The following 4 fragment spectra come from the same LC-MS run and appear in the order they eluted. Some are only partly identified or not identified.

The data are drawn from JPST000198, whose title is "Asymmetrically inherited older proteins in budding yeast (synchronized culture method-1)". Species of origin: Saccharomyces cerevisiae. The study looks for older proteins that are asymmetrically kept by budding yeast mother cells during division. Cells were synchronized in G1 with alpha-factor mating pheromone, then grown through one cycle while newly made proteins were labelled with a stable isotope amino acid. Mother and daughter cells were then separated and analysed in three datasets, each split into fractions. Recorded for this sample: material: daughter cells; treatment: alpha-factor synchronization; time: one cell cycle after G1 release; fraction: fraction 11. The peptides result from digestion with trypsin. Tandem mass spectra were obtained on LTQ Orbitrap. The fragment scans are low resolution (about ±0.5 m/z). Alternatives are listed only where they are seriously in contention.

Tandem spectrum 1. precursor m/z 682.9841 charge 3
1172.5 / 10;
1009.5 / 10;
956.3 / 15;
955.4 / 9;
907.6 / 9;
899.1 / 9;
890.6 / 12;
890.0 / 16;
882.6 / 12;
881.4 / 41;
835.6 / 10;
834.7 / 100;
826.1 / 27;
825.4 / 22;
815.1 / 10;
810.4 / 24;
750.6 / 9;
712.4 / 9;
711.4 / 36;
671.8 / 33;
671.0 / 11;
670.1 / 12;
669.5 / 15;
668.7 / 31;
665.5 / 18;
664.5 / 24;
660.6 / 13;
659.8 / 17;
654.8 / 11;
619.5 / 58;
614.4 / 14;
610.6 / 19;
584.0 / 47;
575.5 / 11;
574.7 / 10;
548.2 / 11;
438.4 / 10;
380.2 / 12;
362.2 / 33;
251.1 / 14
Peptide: HLEPHTC[+57.0215]YQAVYENASK (confident, 99%)
Assignments:
251.1 → b2
362.2 → b3-H2O
380.2 → b3
438.4 → b7++
548.2 → y5
574.7 → b9-H2O++
584.0 → b9++
614.4 → b5
619.5 → b10++
659.8 → b11-H2O++
668.7 → b11++
711.4 → y6
712.4 → y6 isotope
750.6 → b12++
810.4 → y7
815.1 → b13++
825.4 → y14-H2O++
834.7 → y14++
881.4 → y8
882.6 → y8 isotope
890.0 → y15-H2O++
899.1 → y15++
907.6 → b15++
955.4 → y16++
1009.5 → y9
1172.5 → y10

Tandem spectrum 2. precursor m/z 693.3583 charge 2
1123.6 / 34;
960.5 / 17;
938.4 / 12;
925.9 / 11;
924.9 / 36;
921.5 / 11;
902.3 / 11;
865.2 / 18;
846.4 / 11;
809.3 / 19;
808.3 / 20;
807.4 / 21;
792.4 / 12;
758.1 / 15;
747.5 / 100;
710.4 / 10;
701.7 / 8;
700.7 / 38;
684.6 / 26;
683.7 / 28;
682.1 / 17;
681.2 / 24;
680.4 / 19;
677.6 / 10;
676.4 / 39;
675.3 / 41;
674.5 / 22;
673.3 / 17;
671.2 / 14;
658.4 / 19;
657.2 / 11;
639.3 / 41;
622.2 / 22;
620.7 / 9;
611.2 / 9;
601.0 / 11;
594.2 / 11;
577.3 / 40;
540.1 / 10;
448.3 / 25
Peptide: VYYNVAVESVSR (confident, 99%)
Assignments:
448.3 → y4
540.1 → b4
577.3 → y5
622.2 → b5-NH3
639.3 → b5
658.4 → y6-H2O
676.4 → y6
677.6 → y6 isotope
710.4 → b6
747.5 → y7
792.4 → b7-NH3
846.4 → y8
921.5 → b8-NH3
938.4 → b8
960.5 → y9
1123.6 → y10

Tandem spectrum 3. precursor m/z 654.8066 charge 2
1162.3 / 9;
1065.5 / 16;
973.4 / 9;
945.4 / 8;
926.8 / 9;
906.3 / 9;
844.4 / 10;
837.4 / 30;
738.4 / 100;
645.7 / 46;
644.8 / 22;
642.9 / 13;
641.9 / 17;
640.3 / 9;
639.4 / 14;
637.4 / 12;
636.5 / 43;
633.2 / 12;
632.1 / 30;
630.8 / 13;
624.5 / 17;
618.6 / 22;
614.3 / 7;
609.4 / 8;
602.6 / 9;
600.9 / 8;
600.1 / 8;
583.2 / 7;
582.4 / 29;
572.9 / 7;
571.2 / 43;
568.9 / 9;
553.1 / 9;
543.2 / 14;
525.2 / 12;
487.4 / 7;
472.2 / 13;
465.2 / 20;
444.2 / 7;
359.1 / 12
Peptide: GWDLVSWTGC[+57.0215]K (confident, 99%)
Assignments:
359.1 → b3
444.2 → a4
465.2 → y4
472.2 → b4
571.2 → b5
645.7 → prec-H2O++
738.4 → y6
837.4 → y7
844.4 → b7
945.4 → b8
1065.5 → y9
1162.3 → b10

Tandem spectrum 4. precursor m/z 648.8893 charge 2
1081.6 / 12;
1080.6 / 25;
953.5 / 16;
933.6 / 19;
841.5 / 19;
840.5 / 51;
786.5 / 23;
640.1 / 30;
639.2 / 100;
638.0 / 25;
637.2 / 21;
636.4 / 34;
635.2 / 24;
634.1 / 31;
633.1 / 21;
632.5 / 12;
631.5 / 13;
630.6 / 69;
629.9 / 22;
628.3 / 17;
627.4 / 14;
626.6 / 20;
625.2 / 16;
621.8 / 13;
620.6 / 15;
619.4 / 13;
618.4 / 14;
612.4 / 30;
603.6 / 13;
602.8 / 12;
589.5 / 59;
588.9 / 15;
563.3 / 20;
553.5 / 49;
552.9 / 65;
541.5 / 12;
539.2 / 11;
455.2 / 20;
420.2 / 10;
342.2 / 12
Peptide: not identified